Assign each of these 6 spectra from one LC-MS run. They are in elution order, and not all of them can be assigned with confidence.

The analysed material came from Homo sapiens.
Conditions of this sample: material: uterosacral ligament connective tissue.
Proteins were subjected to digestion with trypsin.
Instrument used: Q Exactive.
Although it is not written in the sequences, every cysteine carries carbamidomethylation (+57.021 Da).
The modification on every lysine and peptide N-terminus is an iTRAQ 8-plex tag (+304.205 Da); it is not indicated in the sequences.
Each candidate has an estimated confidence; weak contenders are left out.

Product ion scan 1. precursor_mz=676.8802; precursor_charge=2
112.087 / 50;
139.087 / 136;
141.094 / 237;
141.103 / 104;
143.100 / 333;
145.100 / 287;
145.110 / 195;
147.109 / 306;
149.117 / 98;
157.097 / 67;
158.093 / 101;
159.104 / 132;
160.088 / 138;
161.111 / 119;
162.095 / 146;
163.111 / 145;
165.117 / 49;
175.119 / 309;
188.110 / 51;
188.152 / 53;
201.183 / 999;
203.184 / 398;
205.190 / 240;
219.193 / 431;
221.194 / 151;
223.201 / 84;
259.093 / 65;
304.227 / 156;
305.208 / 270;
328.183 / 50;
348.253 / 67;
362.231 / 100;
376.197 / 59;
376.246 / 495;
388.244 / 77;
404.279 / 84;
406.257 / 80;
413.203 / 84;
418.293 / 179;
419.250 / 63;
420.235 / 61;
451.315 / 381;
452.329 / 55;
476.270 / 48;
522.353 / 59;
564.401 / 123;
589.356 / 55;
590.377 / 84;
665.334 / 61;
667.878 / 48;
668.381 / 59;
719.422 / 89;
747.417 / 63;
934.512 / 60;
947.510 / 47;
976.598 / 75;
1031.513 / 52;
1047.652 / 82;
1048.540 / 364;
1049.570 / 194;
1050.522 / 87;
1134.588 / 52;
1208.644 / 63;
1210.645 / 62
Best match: NGLVAGFQSR [about even]
Annotation:
mz,ion
112.09,immonium R-NH3
158.09,y1-NH3
175.12,y1
305.21,intact tag
419.25,b1
476.27,b2
589.36,b3
665.33,y6
667.88,precursor-H2O(2+)
668.38,precursor-NH3(2+)
934.51,y9

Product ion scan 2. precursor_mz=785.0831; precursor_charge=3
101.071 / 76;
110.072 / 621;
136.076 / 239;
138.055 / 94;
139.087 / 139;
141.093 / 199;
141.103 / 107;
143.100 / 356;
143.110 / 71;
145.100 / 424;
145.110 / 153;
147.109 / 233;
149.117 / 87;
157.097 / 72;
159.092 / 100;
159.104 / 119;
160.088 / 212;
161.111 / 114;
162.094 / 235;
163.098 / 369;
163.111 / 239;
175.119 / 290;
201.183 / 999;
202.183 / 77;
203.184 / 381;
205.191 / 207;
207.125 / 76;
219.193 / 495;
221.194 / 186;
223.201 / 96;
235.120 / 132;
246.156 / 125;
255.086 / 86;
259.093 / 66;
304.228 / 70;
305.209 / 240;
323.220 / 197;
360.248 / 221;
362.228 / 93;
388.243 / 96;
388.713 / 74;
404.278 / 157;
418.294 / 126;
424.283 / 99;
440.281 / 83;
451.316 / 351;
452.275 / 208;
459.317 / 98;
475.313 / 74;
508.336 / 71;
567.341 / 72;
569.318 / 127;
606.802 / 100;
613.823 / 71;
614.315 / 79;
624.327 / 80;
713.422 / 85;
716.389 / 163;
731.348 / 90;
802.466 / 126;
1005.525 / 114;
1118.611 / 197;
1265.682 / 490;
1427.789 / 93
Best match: not identified

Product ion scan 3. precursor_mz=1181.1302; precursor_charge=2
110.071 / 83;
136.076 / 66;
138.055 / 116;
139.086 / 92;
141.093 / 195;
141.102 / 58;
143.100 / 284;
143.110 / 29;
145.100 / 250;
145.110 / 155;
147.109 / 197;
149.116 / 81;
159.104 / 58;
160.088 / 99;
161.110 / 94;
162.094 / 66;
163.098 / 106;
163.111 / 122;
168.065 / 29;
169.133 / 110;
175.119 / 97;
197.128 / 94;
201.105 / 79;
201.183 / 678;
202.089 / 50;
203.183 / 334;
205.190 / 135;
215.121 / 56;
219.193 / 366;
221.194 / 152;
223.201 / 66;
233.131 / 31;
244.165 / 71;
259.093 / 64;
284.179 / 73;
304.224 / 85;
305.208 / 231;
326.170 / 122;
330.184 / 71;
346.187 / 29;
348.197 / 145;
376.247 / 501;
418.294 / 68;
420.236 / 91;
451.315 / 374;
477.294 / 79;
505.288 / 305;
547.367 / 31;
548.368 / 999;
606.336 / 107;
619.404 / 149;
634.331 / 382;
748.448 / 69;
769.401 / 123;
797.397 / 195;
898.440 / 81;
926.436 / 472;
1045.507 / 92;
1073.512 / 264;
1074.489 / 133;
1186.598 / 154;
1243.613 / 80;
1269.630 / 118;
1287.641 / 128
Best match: AEEYEFLTPVEEAPK at M+1 [almost certain]
Annotation:
mz,ion
136.08,immonium Y
169.13,int. PV-CO
197.13,int. PV
259.09,int. EE
305.21,intact tag
326.17,int. PVE
376.25,b1
451.32,y1
477.29,a2
505.29,b2
548.37,y2
606.34,a3
619.40,y3
634.33,b3
748.45,y4
769.40,a4
797.40,b4
898.44,a5
926.44,b5
1045.51,a6
1073.51,b6
1186.60,b7
1269.63,b8-H2O
1287.64,b8

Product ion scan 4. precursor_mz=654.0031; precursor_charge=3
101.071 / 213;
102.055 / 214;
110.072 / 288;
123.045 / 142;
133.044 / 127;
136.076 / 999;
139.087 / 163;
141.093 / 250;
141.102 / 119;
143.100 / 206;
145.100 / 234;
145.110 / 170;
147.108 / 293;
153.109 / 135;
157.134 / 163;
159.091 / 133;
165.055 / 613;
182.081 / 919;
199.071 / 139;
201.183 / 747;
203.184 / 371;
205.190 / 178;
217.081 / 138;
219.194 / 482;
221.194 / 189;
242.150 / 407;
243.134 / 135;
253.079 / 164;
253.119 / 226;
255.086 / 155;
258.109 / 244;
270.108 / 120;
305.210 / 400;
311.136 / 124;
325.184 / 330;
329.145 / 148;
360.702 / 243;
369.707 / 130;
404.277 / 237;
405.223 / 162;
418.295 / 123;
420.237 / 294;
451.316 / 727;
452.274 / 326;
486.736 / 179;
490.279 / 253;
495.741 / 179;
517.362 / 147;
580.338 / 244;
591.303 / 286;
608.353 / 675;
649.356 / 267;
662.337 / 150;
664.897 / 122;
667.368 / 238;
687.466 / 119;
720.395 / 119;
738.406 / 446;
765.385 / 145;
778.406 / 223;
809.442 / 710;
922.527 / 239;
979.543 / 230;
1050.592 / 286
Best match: FQSAAIGALQEASEAY [almost certain]
Annotation:
mz,ion
101.07,immonium Q
102.06,immonium E
136.08,immonium Y
182.08,y1
242.15,int. AIG
253.12,y2
305.21,intact tag
311.14,int. QEA-H2O
329.15,int. QEA
452.27,b1
580.34,b2
649.36,b3-H2O
667.37,b3
720.40,b4-H2O
738.41,b4
809.44,b5
922.53,b6
979.54,b7
1050.59,b8

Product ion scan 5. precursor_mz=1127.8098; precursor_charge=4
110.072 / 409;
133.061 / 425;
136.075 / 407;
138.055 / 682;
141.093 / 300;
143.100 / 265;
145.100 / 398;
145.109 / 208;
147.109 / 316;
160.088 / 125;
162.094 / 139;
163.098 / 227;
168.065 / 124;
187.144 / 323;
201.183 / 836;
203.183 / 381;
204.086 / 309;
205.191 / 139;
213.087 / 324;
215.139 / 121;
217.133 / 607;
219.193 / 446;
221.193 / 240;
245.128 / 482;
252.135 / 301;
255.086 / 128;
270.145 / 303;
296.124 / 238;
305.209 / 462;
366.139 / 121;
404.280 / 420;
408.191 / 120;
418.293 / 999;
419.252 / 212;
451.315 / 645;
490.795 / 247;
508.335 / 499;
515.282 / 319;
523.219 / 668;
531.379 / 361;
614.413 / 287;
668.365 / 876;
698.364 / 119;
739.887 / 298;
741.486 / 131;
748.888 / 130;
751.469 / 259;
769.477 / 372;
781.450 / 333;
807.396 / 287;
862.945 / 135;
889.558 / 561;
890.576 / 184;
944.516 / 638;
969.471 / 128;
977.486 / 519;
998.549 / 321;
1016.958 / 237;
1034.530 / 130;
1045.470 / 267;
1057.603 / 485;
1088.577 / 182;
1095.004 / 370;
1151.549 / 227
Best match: NMQEPIALHEM[Oxidation]DTSN[Deamidated]GVLLPFYDPDTSIIYLCGK at M+1 [highly likely]
Annotation:
mz,ion
110.07,immonium H
136.08,immonium Y
305.21,intact tag
408.19,int. PFY
419.25,b1
451.32,y1
508.34,y2
523.22,int. PFYD
668.37,y3
781.45,y4
807.40,b4
944.52,y5
1016.96,b15(2+)
1045.47,b16(2+)
1057.60,y6
1088.58,b7
1095.00,b17(2+)
1151.55,b18(2+)

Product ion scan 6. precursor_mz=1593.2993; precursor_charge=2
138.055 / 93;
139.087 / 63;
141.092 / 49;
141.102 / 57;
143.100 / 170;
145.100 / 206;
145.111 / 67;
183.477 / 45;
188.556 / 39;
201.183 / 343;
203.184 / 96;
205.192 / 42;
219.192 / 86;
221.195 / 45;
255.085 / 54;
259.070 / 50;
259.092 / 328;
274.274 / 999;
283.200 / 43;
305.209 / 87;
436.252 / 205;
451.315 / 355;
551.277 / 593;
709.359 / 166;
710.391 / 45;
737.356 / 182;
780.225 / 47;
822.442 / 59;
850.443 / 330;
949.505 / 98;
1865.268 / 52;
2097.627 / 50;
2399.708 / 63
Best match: MDWLVPATCEPIQ[Deamidated]SVFFFSGDK at M+2 [about even] or MDWLVPATCEPIQSVFFFSGDK at M+3 [about even]
Either deamidation, or the instrument picked a heavier isotope.
Annotation for the leading candidate:
mz,ion
305.21,intact tag
436.25,b1
451.32,y1
551.28,b2
709.36,a3
710.39,y4
737.36,b3
822.44,a4
850.44,b4
949.51,b5